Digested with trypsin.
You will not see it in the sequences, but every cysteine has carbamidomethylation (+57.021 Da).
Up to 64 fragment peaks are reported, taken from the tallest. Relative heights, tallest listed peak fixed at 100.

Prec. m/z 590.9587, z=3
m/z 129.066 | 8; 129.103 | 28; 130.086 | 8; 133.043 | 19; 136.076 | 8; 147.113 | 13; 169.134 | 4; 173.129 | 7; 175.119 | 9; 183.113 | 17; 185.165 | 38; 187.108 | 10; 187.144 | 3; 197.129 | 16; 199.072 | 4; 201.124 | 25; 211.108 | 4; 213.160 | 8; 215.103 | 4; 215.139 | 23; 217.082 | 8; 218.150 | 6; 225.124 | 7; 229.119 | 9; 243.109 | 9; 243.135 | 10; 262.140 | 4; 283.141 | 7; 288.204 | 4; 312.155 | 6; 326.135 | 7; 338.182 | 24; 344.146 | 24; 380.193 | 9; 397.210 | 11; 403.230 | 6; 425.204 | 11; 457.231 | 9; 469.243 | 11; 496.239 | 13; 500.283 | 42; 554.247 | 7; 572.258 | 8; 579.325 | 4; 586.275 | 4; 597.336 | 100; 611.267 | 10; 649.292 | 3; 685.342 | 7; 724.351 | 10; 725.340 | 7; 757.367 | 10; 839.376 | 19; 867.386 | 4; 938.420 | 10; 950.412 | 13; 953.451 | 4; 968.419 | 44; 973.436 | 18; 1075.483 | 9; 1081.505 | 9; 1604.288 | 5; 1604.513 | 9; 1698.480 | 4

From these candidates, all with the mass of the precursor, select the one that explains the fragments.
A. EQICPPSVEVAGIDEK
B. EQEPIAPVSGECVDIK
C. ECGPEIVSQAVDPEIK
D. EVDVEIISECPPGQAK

Candidate D, EVDVEIISECPPGQAK.

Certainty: 0.99
Assigned peaks: 597.34 y6, 500.28 y5, 129.10 y1-H2O, 201.12 a2, 344.15 b3, 133.04 imm(C(cam)), 973.44 y9, 147.11 y1, 425.20 b4-H2O, 757.37 y7, 457.23 int DVEI, 229.12 b2, 380.19 int PPGQ, 572.26 b5, 130.09 y1-NH3, 283.14 int PGQ, 554.25 b5-H2O, 685.34 b6, 326.14 b3-H2O, 403.23 y4, 218.15 y2, 211.11 b2-H2O